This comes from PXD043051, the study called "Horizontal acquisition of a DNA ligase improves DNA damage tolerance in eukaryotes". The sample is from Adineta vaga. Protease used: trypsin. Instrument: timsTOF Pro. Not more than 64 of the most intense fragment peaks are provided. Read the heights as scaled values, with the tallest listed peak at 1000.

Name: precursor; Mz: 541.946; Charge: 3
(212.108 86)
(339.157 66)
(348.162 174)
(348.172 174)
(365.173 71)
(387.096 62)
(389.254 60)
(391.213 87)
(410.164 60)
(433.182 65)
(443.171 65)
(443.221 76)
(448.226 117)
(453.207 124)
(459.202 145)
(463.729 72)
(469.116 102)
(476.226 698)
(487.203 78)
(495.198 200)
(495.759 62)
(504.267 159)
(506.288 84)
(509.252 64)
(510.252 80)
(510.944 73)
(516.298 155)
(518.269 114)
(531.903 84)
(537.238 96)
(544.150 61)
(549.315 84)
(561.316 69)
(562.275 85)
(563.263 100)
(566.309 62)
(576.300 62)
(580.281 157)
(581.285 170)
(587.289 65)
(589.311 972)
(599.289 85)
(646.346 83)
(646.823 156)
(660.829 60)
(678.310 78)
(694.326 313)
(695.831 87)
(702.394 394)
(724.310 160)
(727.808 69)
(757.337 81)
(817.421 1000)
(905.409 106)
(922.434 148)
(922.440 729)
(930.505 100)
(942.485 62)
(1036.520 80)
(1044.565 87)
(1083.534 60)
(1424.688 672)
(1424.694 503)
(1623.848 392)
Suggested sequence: AKDQHNIDIIWDR
Certainty: near certain, 99%
Mods: none | Formula: C71H110N22O22 | Intensity explained: 55% | Backbone bonds with an ion: 8 of 12 | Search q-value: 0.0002 | Order not fixed by the main ion series: A1-K2, D3-Q4, W11-R13
Explained peaks:
(212.108 86) unassigned
(339.157 66) b6-NH3 2+
(348.162 174) unassigned
(348.172 174) unassigned
(365.173 71) unassigned
(387.096 62) unassigned
(389.254 60) unassigned
(391.213 87) unassigned
(410.164 60) unassigned
(433.182 65) unassigned
(443.171 65) unassigned
(443.221 76) b4
(448.226 117) unassigned
(453.207 124) b8-NH3 2+
(459.202 145) y3-NH3
(463.729 72) unassigned
(469.116 102) unassigned
(476.226 698) y3
(487.203 78) unassigned
(495.198 200) DQHN internal
(495.759 62) unassigned
(504.267 159) unassigned
(506.288 84) unassigned
(509.252 64) unassigned
(510.252 80) unassigned
(510.944 73) unassigned
(516.298 155) unassigned
(518.269 114) b9 2+
(531.903 84) unassigned
(537.238 96) unassigned
(544.150 61) unassigned
(549.315 84) unassigned
(561.316 69) unassigned
(562.275 85) b5-H2O
(563.263 100) b5-NH3
(566.309 62) unassigned
(576.300 62) unassigned
(580.281 157) b5
(581.285 170) unassigned
(587.289 65) unassigned
(589.311 972) y4
(599.289 85) unassigned
(646.346 83) unassigned
(646.823 156) y10-NH3 2+
(660.829 60) unassigned
(678.310 78) unassigned
(694.326 313) b6
(695.831 87) unassigned
(702.394 394) y5
(724.310 160) unassigned
(727.808 69) unassigned
(757.337 81) unassigned
(817.421 1000) y6
(905.409 106) b8-NH3
(922.434 148) unassigned
(922.440 729) b8
(930.505 100) y7
(942.485 62) unassigned
(1036.520 80) unassigned
(1044.565 87) unassigned
(1083.534 60) unassigned
(1424.688 672) unassigned
(1424.694 503) y11
(1623.848 392) unassigned